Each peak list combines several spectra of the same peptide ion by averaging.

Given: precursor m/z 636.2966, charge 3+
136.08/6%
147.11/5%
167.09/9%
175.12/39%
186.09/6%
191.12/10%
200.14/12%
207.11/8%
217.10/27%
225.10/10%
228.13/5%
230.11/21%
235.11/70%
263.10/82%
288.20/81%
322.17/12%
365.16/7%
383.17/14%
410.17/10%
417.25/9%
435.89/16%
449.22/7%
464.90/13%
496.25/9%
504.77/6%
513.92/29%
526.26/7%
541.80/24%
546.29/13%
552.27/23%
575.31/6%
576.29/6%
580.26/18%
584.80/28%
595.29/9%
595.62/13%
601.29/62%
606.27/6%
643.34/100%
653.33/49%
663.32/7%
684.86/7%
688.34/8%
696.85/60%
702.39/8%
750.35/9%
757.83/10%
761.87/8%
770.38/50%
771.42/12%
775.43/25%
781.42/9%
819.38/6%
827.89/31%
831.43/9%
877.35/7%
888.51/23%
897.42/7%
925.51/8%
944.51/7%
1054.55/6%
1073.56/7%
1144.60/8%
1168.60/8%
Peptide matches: {"FDFSHNEAM[Carbamidomethyl]KPEEIR": 0.95}
Modified residues: carbamidomethylation on M9
Matched intensity: 35%
Backbone bonds with an ion: 8 of 14
Organism: Escherichia coli
Stretches of unproven order: F1-D2, S4-E7, A8-K10
Peak assignments: 175.12: y1, 288.20: y2, 417.25: y3, 546.29: y4, 643.34: y5, 322.17: y5++, 263.10: b2, 410.17: b3, 877.35: b7, 235.11: a2, 225.10: int. SH

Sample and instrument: organism=Escherichia coli. For these spectra the fragmentation method was HCD.